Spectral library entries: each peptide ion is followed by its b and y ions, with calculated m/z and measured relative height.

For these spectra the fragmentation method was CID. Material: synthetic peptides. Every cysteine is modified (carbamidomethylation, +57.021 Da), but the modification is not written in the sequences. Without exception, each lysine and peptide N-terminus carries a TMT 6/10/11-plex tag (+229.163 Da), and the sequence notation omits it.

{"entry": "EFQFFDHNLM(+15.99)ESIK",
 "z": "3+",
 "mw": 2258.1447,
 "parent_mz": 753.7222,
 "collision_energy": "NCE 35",
 "mass": [359.213, 376.276, 489.360, 506.281, 540.302, 576.392, 590.785, 608.831, 634.340, 647.806, 666.345, 704.348, 705.434, 739.879, 777.866, 781.408, 813.413, 842.387, 852.470, 877.443, 885.903, 928.477, 942.445, 950.977, 965.554, 1043.504, 1079.597, 1180.562, 1216.656],
 "rel": [36, 236, 127, 18, 18, 418, 309, 200, 182, 1000, 36, 527, 364, 18, 218, 91, 18, 182, 236, 164, 91, 127, 36, 36, 164, 364, 91, 73, 18],
 "assignment": ["b1", "y1", "y2", "b2", "y7^2+", "y3", "b7^2+", "y8^2+", "b3", "b8^2+", "y9^2+", "b9^2+", "y4", "y10^2+", "b10^2+", "b4", "y11^2+", "b11^2+", "y5", "y12^2+", "b12^2+", "b5", "b13^2+", "y13^2+", "y6", "b6", "y7", "b7", "y8"]}

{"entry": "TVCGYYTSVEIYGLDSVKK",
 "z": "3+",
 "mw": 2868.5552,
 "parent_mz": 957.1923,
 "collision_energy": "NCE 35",
 "mass": [331.218, 367.270, 376.276, 416.805, 430.286, 460.321, 517.834, 574.376, 590.317, 602.887, 647.338, 684.419, 733.534, 740.961, 805.482, 810.402, 832.602, 855.016, 898.532, 919.634, 949.056, 973.465, 1030.588, 1034.661, 1074.513, 1112.119, 1140.630, 1147.745, 1161.545, 1204.767, 1220.645, 1247.651, 1260.613, 1270.180, 1367.830, 1389.656, 1480.914, 1502.740, 1609.957, 1665.803, 1722.825, 1835.909, 1897.105, 1950.936],
 "rel": [64, 43, 298, 64, 128, 1000, 106, 64, 85, 213, 64, 383, 298, 277, 106, 426, 128, 128, 319, 468, 404, 234, 255, 383, 213, 64, 170, 170, 128, 426, 192, 426, 128, 149, 340, 404, 85, 170, 128, 128, 43, 43, 21, 255],
 "assignment": ["b1", "y2^2+", "y1", "y3^2+", "b2", "y4^2+", "y5^2+", "y6^2+", "b3", "y7^2+", "b4", "y8^2+", "y2", "y9^2+", "y10^2+", "b5", "y3", "y11^2+", "y12^2+", "y4", "y13^2+", "b6", "y14^2+", "y5", "b7", "y15^2+", "y16^2+", "y6", "b8", "y7", "y17^2+", "b18^2+", "b9", "y18^2+", "y8", "b10", "y9", "b11", "y10", "b12", "b13", "b14", "y13", "b15"]}

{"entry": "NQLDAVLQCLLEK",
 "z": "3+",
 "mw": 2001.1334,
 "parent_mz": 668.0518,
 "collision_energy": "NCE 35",
 "mass": [376.276, 446.262, 505.318, 510.291, 566.833, 585.356, 616.368, 618.402, 700.383, 731.486, 765.942, 771.420, 829.971, 870.488, 891.517, 983.572, 1019.576, 1111.631, 1271.661],
 "rel": [1000, 89, 964, 71, 107, 54, 89, 482, 18, 107, 54, 54, 36, 268, 89, 143, 54, 143, 18],
 "assignment": ["y1", "y5^2+", "y2", "y6^2+", "y7^2+", "b3", "y8^2+", "y3", "b4", "y4", "y11^2+", "b5", "y12^2+", "b6", "y5", "b7", "y6", "b8", "b9"]}

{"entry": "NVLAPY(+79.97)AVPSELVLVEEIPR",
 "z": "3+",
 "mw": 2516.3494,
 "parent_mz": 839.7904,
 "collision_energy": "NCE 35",
 "mass": [272.172, 344.213, 385.256, 428.250, 443.282, 514.298, 534.327, 556.366, 598.848, 627.403, 642.364, 643.341, 690.890, 724.456, 740.424, 742.409, 855.493, 897.458, 945.984, 954.562, 967.485, 981.503, 1038.045, 1038.522, 1067.646, 1087.579, 1137.591, 1196.688, 1283.721, 1380.773, 1450.718, 1550.879, 1662.870, 1775.955],
 "rel": [210, 20, 140, 20, 50, 180, 10, 90, 20, 460, 20, 440, 580, 90, 300, 400, 260, 30, 170, 120, 30, 50, 40, 130, 260, 20, 1000, 20, 20, 110, 20, 10, 20, 10],
 "assignment": ["y2", "b1", "y3", "y7^2+", "b2", "y4", "y9^2+", "b3", "y10^2+", "b4", "y11^2+", "y5", "y12^2+", "b5", "y13^2+", "y6", "y7", "y15^2+", "y16^2+", "y8", "b6", "y17^2+", "y18^2+", "b7", "y9", "y19^2+", "b8", "y10", "y11", "y12", "b11", "y14", "b13", "b14"]}

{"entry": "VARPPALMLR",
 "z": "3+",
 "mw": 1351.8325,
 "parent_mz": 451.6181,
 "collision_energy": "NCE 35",
 "mass": [175.119, 278.692, 288.203, 327.218, 329.239, 350.712, 399.239, 400.276, 411.263, 419.243, 467.805, 477.289, 512.808, 532.328, 533.326, 556.377, 589.868, 603.365, 700.417, 797.470, 934.604, 1065.644],
 "rel": [216, 527, 27, 14, 135, 135, 567, 189, 68, 135, 270, 14, 162, 365, 743, 135, 1000, 135, 243, 378, 14, 27],
 "assignment": ["y1", "b3^2+", "y2", "b4^2+", "b1", "y6^2+", "y7^2+", "b2", "b6^2+", "y3", "b7^2+", "y8^2+", "y9^2+", "y4", "b8^2+", "b3", "b9^2+", "y5", "y6", "y7", "b7", "b8"]}

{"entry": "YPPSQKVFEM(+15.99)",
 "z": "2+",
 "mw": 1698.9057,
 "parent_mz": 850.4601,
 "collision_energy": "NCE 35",
 "mass": [393.234, 442.164, 490.286, 580.347, 605.821, 629.882, 654.347, 674.371, 703.416, 767.937, 802.430, 898.491, 1026.549, 1113.581, 1159.688, 1210.634, 1258.756, 1307.687],
 "rel": [750, 20, 40, 90, 40, 240, 970, 20, 190, 730, 40, 40, 10, 40, 20, 70, 30, 1000],
 "assignment": ["b1", "y3", "b2", "b6^2+", "y8^2+", "b7^2+", "y9^2+", "b4", "b8^2+", "b9^2+", "b5", "y5", "y6", "y7", "b6", "y8", "b7", "y9"]}

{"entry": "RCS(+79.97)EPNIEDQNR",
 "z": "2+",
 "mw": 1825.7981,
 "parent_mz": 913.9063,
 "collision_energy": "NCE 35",
 "mass": [289.162, 386.271, 387.691, 417.220, 527.223, 532.247, 546.302, 557.760, 583.765, 641.259, 648.286, 661.290, 705.800, 713.300, 721.274, 769.829, 774.374, 826.851, 842.343, 888.417, 985.470, 1053.439, 1114.512, 1166.523, 1281.511, 1295.565, 1410.592, 1441.541, 1652.694],
 "rel": [50, 80, 30, 740, 110, 210, 70, 50, 80, 150, 60, 80, 80, 150, 110, 190, 150, 190, 490, 130, 1000, 60, 230, 110, 40, 130, 550, 50, 60],
 "assignment": ["y2", "b1", "y6^2+", "y3", "b6^2+", "y4", "b2", "y9^2+", "b7^2+", "y10^2+", "b8^2+", "y5", "b9^2+", "b3", "y11^2+", "b10^2+", "y6", "b11^2+", "b4", "y7", "y8", "b6", "y9", "b7", "y10", "b8", "b9", "y11", "b11"]}